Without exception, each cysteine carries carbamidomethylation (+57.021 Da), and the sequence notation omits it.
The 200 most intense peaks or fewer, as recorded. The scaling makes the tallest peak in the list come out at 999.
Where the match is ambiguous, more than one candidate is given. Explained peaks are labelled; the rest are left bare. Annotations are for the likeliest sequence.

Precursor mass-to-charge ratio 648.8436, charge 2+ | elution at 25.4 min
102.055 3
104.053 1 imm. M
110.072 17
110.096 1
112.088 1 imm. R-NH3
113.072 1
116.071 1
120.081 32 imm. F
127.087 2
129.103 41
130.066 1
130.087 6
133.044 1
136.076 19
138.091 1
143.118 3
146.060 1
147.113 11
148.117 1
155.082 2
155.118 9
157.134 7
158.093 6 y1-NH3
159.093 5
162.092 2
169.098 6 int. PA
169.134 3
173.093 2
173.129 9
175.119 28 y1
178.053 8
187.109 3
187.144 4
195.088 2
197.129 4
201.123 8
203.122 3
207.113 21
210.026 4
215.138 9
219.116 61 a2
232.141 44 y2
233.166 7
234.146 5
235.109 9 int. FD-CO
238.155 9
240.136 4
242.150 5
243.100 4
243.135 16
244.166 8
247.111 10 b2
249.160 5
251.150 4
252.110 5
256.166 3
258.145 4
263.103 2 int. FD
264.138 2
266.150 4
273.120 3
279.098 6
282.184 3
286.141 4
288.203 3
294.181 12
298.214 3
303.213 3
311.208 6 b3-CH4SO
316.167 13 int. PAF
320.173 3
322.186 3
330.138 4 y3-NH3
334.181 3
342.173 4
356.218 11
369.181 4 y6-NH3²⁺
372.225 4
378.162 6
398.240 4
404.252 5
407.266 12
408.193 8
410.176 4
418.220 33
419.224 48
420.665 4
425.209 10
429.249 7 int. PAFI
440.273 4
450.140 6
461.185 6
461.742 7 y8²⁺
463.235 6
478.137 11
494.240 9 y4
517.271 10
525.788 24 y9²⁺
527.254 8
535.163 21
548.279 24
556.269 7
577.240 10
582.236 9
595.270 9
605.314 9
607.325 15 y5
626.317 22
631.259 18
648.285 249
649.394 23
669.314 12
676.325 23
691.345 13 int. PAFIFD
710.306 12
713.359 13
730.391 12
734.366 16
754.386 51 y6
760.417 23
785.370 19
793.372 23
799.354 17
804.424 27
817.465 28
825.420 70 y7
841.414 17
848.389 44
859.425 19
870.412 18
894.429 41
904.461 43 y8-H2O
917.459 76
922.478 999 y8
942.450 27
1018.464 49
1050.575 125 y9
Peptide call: M[+15.9949]VKPAFIFDGR [confident, 99%]
Modified residues: oxidation on M1
Mass error: +2.3 ppm
Intensity explained: 52%
Bond coverage: 8 of 10
Measured neutral mass: 1295.673 Da

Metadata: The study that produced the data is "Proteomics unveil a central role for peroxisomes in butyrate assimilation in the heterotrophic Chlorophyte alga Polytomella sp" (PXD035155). Origin (species): Polytomella sp. SAG 198.80. The sample: strain: SAG 198.80; material: cells; medium: HAP medium with acetate (1 gC/L); time: exponential growth phase. Enzymatic digestion was performed using trypsin. The mass spectrometer was Q Exactive HF.